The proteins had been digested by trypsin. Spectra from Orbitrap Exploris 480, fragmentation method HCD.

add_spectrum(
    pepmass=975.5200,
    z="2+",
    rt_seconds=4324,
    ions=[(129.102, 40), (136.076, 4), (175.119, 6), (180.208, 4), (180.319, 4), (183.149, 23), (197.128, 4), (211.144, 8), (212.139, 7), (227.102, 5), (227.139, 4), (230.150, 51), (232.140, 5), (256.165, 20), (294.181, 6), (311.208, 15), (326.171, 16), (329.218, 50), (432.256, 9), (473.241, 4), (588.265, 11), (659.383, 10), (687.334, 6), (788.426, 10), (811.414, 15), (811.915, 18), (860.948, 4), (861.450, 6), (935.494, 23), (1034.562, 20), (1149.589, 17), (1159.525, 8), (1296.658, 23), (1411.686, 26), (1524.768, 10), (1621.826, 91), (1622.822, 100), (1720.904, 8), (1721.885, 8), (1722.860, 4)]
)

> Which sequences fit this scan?
TKVPLDFDVFENISLGR (0.99)

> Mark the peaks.
1622.822 y14 isotope | 1621.826 y14 | 230.150 b2 | 329.218 b3 | 1411.686 y12 | 935.494 y8 | 1296.658 y11 | 183.149 internal PL-CO | 1034.562 y9 | 811.915 y14 2+ isotope | 1149.589 y10 | 326.171 internal PLD | 311.208 b3-H2O | 811.414 y14 2+ | 588.265 internal PLDFD | 1524.768 y13 | 788.426 y7 | 659.383 y6 | 432.256 y4 | 211.144 internal PL | 1720.904 y15 | 212.139 b2-H2O | 861.450 y15 2+ isotope | 175.119 y1 | 687.334 internal PLDFDV | 232.140 y2 | 860.948 y15 2+ | 473.241 internal PLDF | 197.128 internal VP

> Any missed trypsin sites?
missed=1; after K2.